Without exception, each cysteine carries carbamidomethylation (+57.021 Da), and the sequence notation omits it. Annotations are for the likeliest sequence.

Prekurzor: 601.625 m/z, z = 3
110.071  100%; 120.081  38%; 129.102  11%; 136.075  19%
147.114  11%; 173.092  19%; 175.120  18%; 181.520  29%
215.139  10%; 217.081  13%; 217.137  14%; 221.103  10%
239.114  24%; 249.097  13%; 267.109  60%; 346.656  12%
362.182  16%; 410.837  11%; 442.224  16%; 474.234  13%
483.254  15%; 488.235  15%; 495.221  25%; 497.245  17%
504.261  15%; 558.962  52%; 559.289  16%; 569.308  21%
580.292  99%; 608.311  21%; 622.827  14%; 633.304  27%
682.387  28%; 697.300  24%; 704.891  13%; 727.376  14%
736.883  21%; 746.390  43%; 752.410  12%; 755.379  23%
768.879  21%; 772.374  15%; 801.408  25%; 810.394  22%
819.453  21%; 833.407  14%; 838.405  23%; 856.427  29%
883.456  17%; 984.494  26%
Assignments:
ion	m/z
imm(H)	110.071
precursor-CH4SO+++	580.292
b2	267.109
y6-CH4SO	746.390
imm(F)	120.081
b7	856.427
y5-CH4SO	633.304
y8-CH4SO	984.494
y13-CH4SO++	801.408
b4	495.221
y5	697.300
a2	239.114
b7-H2O	838.405
b6	755.379
y6	810.394
b5	608.311
y12-CH4SO++	736.883
y12++	768.879
y1	175.120
b8++	497.245
y7-CH4SO	883.456
b3-H2O	362.182
y4-CH4SO	504.261
b8-H2O++	488.235
y13++	833.407
y7++	474.234
b2-H2O	249.097
Leading candidate: HELDLFTHLEM[+15.9949]VM[+15.9949]R (almost certain, 99%)
Modified residues: oxidation on M11 and oxidation on M13 | Calculated mass: 1801.8491 Da | Explained intensity: 67% | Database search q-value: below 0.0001 | Source protein: Splicing factor 3b, subunit 3, putative (TGME49_230960, A0A125YIG4) | Protein positions: 1153-1166 | Organism: Toxoplasma gondii | Order not shown by the fragments: L3-D4, E10-M13

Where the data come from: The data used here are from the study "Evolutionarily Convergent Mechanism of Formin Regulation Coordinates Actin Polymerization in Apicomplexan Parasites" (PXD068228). The origin of the sample is Toxoplasma gondii ME49. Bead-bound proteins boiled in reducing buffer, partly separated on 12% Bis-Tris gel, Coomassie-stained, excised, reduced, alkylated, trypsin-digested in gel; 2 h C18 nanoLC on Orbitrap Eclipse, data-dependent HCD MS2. The sample: strain: ME49; extract: in-gel tryptic digest. enzyme=trypsin. The experiment used Orbitrap Eclipse as its mass spectrometer.